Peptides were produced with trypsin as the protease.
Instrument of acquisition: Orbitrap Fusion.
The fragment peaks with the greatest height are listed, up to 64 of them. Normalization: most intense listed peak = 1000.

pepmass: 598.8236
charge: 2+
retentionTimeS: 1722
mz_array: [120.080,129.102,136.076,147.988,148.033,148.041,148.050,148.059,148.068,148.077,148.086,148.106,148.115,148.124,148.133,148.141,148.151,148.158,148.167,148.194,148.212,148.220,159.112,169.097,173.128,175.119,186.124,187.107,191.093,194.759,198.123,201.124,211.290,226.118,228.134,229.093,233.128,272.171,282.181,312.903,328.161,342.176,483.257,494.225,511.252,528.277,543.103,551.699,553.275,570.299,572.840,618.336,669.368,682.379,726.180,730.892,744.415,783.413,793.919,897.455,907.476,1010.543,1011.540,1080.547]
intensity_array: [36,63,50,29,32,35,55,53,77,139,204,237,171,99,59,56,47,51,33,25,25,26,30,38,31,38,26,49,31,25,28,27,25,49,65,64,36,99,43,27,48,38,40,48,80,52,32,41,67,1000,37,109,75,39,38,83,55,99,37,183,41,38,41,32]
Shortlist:
1) VSLNNVPSNPR: 99%
PTMs: none; Precursor mass error: +1.4 ppm; Cleavages seen: 7 of 10; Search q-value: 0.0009; Measured neutral mass: 1195.633 Da; Residues whose order the peaks leave open: V1-S2, P7-N9
Fragment assignments: 175.119 is y1 | 272.171 is y2 | 570.299 is y5 | 669.368 is y6 | 783.413 is y7 | 897.455 is y8 | 1010.543 is y9 | 187.107 is b2 | 528.277 is b5 | 553.275 is y5-NH3 | 1080.547 is y10-NH3 | 169.097 is b2-H2O | 282.181 is b3-H2O | 511.252 is b5-NH3 | 159.112 is a2 | 173.128 is int. SL-CO | 201.124 is int. SL | 228.134 is int. LN | 229.093 is int. NN | 328.161 is int. NNV | 342.176 is int. LNN | 1011.540 is y9 13C